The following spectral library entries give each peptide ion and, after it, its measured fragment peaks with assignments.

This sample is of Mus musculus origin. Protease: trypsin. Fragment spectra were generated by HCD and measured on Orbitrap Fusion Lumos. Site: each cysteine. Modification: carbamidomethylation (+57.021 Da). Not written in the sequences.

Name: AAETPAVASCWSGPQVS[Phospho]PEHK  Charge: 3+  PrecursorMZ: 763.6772
159.092	139	imm. W
169.098	137	internal PA
185.093	85	?
201.088	77	internal AE
213.088	147	internal ET-H2O
231.099	156	internal ET
268.167	158	internal PAV
272.126	278	b3
272.173	67	?
284.173	110	y2
302.137	106	internal AET
328.153	86	internal ETP
339.205	121	internal PAVA
355.163	71	b4-H2O
373.174	268	b4
452.241	80	y8-H3PO4²⁺
480.752	71	y9-H3PO4²⁺
501.231	117	y8²⁺
510.271	251	y4
529.740	55	y9²⁺
579.293	100	y5-H3PO4
586.269	67	internal PAVASC
606.961	108	?
639.621	79	?
677.271	184	y5
678.361	87	y6-H3PO4
678.679	56	?
705.341	206	?
705.843	217	?
731.037	87	?
740.841	67	y13-H3PO4²⁺
741.344	72	y13-H3PO4²⁺ 13C
754.335	162	?
754.834	207	?
776.355	228	y14-H3PO4²⁺
825.353	112	y14²⁺
825.879	173	?
826.392	113	?
859.383	73	?
861.414	93	y16-H3PO4²⁺
874.885	86	y15²⁺
900.937	89	?
901.444	170	?
903.471	146	y8-H3PO4
909.940	999	y17-H3PO4²⁺
949.923	64	y17-H2O²⁺
950.424	88	y17-H2O²⁺ 13C
958.928	614	y17²⁺
960.480	377	?
960.966	173	?
1001.452	155	y8
1009.454	113	y18²⁺
1016.481	63	?
1024.981	69	y19-H3PO4²⁺
1047.526	199	y10-H3PO4
1058.474	207	y9
1145.506	205	y10
1233.610	85	y11-H3PO4
1240.585	58	?
1331.587	93	y11
1393.642	77	y12-H3PO4
1480.668	99	y13-H3PO4
1551.711	70	y14-H3PO4
1578.646	81	y13
Certainty: almost certain

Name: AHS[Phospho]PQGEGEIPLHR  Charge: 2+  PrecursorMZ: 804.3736
147.113	97	?
155.082	213	?
175.119	85	y1
209.104	189	b2
226.120	284	?
244.094	140	internal GEG
244.167	257	?
278.126	213	b3-H3PO4
315.168	113	?
327.168	142	?
343.164	107	?
355.164	139	?
376.104	88	b3
424.258	144	?
522.318	203	y4
570.364	384	?
616.826	131	y11²⁺
625.418	97	?
651.338	123	y12-H3PO4²⁺
655.870	310	?
679.024	80	?
684.702	161	?
685.032	96	?
690.707	816	?
691.040	245	?
694.871	93	?
696.710	115	?
697.379	250	?
703.380	999	?
714.386	249	?
717.359	127	?
723.366	675	?
723.699	233	?
739.914	130	?
741.375	106	?
746.370	299	?
747.046	203	?
750.876	128	?
752.370	558	?
754.878	259	?
755.384	762	p-H3PO4²⁺
760.374	84	?
764.385	111	?
771.745	283	?
799.871	94	?
808.445	192	?
821.465	161	y7
857.431	105	?
872.451	133	?
922.999	298	?
938.501	81	?
950.507	146	y8
962.501	88	?
971.992	164	?
1003.498	81	?
1007.532	123	y9
1026.549	83	?
1035.555	562	?
1051.585	95	?
1071.072	144	?
1084.546	211	?
1232.644	538	y11
1242.553	81	?
1301.669	160	y12-H3PO4
Certainty: almost certain